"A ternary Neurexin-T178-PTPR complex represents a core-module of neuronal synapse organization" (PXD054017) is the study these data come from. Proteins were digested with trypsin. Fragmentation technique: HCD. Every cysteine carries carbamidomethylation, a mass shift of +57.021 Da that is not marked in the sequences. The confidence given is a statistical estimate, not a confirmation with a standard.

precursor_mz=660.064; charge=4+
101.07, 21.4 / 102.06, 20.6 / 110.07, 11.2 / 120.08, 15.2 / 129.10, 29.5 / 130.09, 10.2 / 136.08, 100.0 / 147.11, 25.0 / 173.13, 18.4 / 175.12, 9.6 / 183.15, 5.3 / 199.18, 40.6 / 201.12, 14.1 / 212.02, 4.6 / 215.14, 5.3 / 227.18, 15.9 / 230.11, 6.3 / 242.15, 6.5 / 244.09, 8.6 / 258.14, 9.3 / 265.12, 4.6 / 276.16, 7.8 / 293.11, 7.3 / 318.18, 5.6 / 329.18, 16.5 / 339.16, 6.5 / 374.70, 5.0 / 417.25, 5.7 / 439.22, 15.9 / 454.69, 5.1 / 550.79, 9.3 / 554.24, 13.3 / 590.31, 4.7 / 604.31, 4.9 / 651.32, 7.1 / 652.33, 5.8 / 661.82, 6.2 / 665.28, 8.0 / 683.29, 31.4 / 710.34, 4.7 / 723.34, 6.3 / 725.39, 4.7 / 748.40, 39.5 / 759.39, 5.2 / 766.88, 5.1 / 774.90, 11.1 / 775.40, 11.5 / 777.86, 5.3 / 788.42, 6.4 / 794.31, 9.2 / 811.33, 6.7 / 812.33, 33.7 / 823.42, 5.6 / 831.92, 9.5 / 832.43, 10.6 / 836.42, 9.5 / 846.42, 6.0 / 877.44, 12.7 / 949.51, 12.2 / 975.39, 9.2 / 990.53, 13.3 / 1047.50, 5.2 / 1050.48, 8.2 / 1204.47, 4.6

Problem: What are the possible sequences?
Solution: LLTQHENIKNEIDNYEEDYQ(+0.98)K (99%)

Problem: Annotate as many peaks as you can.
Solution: 101.07 is Q immonium; 102.06 is E immonium; 110.07 is H immonium; 129.10 is y1-H2O; 130.09 is y1-NH3; 136.08 is Y immonium; 147.11 is y1; 199.18 is a2; 215.14 is int LT; 227.18 is b2; 230.11 is int TQ; 244.09 is int EN; 258.14 is y2-H2O; 265.12 is int YE-CO; 276.16 is y2; 293.11 is int YE; 439.22 is y3; 554.24 is y4; 665.28 is y5-H2O; 683.29 is y5; 774.90 is b13(2+); 775.40 is b13(2+)+i; 794.31 is y6-H2O; 812.33 is y6; 823.42 is b14-NH3(2+); 831.92 is b14(2+); 832.43 is b14(2+)+i; 836.42 is b7; 949.51 is b8; 975.39 is y7; 1204.47 is y9

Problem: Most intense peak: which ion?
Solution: m/z 136.08 is identified as Y immonium, representing the immonium ion of tyrosine.

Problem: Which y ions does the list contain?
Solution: y1, y2, y3, y4, y5, y6, y7 and y9.

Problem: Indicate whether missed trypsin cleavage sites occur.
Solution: No cut occurred after K9, so the count is 1.